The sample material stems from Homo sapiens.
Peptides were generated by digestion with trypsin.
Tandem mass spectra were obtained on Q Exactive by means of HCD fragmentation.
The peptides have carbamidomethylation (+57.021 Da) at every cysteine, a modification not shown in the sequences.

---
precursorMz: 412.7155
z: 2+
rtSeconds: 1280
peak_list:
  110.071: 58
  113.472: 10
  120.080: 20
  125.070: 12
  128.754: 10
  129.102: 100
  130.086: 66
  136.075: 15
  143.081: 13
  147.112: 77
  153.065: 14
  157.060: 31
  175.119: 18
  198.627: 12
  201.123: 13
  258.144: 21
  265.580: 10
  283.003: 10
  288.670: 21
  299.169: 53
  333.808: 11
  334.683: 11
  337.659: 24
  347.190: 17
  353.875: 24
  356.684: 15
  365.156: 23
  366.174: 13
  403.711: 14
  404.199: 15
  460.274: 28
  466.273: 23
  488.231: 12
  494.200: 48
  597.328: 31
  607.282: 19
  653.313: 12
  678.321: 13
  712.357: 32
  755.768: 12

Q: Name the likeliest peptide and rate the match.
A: (fo)-QAHELAK
P(correct): 90%
Other contenders: none

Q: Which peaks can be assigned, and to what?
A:
129.102 → y1-H2O
147.112 → y1
130.086 → y1-NH3
110.071 → imm. H
299.169 → y5^2+
494.200 → b4
157.060 → b1
597.328 → y5
460.274 → y4
365.156 → b3
607.282 → b5
404.199 → p-NH3^2+
403.711 → p-H2O^2+
678.321 → b6
201.123 → y2-NH3